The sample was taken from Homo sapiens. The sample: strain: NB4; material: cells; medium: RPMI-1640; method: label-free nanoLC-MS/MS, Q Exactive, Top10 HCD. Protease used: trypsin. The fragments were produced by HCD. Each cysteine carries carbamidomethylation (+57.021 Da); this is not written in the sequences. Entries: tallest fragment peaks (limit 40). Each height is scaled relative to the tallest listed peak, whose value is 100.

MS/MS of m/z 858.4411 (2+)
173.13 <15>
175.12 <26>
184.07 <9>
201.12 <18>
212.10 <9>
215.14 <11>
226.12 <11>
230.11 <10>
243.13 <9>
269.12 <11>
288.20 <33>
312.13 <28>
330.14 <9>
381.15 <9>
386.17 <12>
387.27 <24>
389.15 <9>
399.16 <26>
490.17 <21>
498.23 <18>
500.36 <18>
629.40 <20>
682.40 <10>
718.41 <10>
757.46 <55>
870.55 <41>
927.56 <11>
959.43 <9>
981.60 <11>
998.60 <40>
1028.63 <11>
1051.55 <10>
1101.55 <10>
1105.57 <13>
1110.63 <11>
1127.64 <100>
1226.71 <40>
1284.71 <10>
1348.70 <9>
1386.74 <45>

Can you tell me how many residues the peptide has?
A total of 14 residues.

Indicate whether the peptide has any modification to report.
Yes, record carbamylation on the N-terminus.

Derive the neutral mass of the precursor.
Neutral mass: 1714.868 Da; formula: (m/z − 1.00728) × 2.

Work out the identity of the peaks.
y1 +R (175.12); y2 +L (288.20); y3 +V (387.27); y4 +L (500.36); y5 +E (629.40); y6 +Q (757.46); y7 +I (870.55); y8 +Q (998.60); y9 +E (1127.64); y10 +V (1226.71); y11 +C (1386.74); b3 +[Carbamyl]-GTQ (330.14); b4 +C (490.17); b8 (959.43); b2-H2O (184.07); b3-H2O (312.13); int(TQ-H2O) (212.10); int(EL-CO) (215.14); int(TQ) (230.11); int(EL) (243.13); int(CVE) (389.15)

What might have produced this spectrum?
[Carbamyl]-GTQCVEQIQELVLR
Assignment confidence: 0.99

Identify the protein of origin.
BRCA2 and CDKN1A-interacting protein (BCCIP, Q9P287), residues 138 to 151.